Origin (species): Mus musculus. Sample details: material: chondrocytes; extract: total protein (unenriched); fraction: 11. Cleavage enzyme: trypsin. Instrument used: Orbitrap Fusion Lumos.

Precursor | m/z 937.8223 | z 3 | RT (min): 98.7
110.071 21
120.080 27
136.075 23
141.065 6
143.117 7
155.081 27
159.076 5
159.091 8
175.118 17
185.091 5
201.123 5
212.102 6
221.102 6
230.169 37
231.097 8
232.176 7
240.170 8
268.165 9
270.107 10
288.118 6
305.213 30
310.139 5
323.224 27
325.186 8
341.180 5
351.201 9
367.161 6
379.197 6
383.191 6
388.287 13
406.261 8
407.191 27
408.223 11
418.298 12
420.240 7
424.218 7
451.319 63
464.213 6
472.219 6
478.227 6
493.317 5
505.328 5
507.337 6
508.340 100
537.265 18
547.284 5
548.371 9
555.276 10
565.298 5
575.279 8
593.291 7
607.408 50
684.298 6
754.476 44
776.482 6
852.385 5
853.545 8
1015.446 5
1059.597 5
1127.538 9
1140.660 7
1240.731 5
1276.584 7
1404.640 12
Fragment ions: 508.340 -> y2 | 451.319 -> y1 | 607.408 -> y3 | 754.476 -> y4 | 305.213 -> tag ion | 120.080 -> imm(F) | 155.081 -> internal GP | 407.191 -> internal PPPD | 136.075 -> imm(Y) | 1404.640 -> b14 | 555.276 -> internal PGIGTE | 270.107 -> internal GTE-18 | 268.165 -> internal PGI | 325.186 -> internal VQP | 231.097 -> internal TE | 853.545 -> y5 | 593.291 -> internal PPPDSV | 1276.584 -> b13 | 1140.660 -> y8 | 684.298 -> b7 | 288.118 -> internal GTE | 472.219 -> b5 | 141.065 -> internal GT-18 | 212.102 -> internal GGP | 310.139 -> internal PPD | 852.385 -> b9-18 | 159.076 -> internal GT | 1015.446 -> b10-18
Assignment: YGGPPPDSVYSGVQPGIGTEVFVGK(tmtpro), probability 90%
Modified residues: a TMTpro tag on K25
Theoretical neutral mass: 2810.4452 Da
Explained intensity: 61%
Bonds covered: 10 of 24
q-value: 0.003
Protein match: Heterogeneous nuclear ribonucleoprotein Q (Hnrnpr, Q8VHM5)
Location: 147-171
Measured neutral mass: 2810.445 Da